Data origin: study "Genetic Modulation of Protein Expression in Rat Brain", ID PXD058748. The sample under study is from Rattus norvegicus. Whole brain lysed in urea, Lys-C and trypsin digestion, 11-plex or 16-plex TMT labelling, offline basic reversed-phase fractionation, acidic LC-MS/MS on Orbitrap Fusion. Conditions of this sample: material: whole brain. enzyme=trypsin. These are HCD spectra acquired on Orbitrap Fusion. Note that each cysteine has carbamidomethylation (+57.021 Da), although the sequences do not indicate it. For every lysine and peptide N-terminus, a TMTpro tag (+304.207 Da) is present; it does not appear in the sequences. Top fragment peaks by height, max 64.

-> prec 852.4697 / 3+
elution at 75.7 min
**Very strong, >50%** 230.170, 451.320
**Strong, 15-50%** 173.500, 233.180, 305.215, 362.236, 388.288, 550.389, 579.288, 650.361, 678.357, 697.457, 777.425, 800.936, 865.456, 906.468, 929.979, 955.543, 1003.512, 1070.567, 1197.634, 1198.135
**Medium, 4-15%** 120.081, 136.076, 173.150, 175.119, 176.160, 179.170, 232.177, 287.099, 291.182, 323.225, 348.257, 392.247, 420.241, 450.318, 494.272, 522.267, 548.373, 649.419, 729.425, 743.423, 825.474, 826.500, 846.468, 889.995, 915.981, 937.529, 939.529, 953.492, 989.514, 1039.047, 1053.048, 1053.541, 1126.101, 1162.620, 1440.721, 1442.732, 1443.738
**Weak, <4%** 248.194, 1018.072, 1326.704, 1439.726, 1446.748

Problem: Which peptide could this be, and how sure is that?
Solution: GCGVVEFKDEEFVK
Assignment confidence: 99%

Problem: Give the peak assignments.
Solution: y1 = 451.320, y2 = 550.389, y3 = 697.457, y4 = 826.500, y5 = 955.543, y6 = 1070.567, y8++ = 825.474, y9++ = 889.995, y10++ = 939.529, b1 = 362.236, b2 = 522.267, b3 = 579.288, b4 = 678.357, b5 = 777.425, b6 = 906.468, b7 = 1053.541, b8++ = 743.423, b9++ = 800.936, b10++ = 865.456, b11++ = 929.979, b12++ = 1003.512, b13++ = 1053.048, y5-H2O = 937.529, a2 = 494.272, a4 = 650.361, prec-H2O+++ = 846.468, imm. F = 120.081, tag ion = 305.215

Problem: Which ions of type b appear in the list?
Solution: b1, b2, b3, b4, b5, b6, b7, b8, b9, b10, b11, b12 and b13.

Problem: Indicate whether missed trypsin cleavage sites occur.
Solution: The missed-cleavage count is 1, with no cut after K8.

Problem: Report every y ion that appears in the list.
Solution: y1, y2, y3, y4, y5, y6, y8, y9 and y10.

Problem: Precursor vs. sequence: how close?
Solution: -2.0 ppm, based on a calculated m/z of 852.4714.